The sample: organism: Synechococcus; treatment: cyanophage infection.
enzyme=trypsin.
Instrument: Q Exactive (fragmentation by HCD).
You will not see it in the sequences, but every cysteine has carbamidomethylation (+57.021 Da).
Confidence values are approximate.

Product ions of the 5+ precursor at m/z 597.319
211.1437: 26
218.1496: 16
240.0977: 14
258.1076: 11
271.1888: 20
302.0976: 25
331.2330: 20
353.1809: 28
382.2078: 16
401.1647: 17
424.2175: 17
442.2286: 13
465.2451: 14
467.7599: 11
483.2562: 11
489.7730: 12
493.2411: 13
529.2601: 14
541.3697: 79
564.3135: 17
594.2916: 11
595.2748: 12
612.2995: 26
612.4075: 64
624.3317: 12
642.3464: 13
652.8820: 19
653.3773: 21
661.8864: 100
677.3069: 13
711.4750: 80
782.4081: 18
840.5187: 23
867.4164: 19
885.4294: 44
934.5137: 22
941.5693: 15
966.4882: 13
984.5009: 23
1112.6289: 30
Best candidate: EQLASLGGEVVGEDYLPLGNTEVAPIIAK
Posterior probability: 99%
Formula: C133H216N32O45; Calculated mass: 2981.5597 Da; Matched intensity: 85%; Backbone bonds with an ion: 15 of 28
Interpreted peaks: 661.8864 -> y13^2, 711.4750 -> y7, 541.3697 -> y5, 612.4075 -> y6, 885.4294 -> b9, 1112.6289 -> y11, 353.1809 -> b3-H2O, 612.2995 -> int(PLGNTE), 211.1437 -> int(LP), 302.0976 -> int(GED), 984.5009 -> b10, 840.5187 -> y8, 653.3773 -> y13-NH3^2, 271.1888 -> y5^2, 331.2330 -> y3, 867.4164 -> b9-H2O, 652.8820 -> y13-H2O^2, 401.1647 -> int(VGED), 424.2175 -> b4-H2O, 218.1496 -> y2, 382.2078 -> int(PLGN), 941.5693 -> y9, 529.2601 -> b5, 240.0977 -> b2-H2O, 966.4882 -> b10-H2O, 442.2286 -> b4, 642.3464 -> b6, 624.3317 -> b6-H2O, 483.2562 -> int(PLGNT), 258.1076 -> b2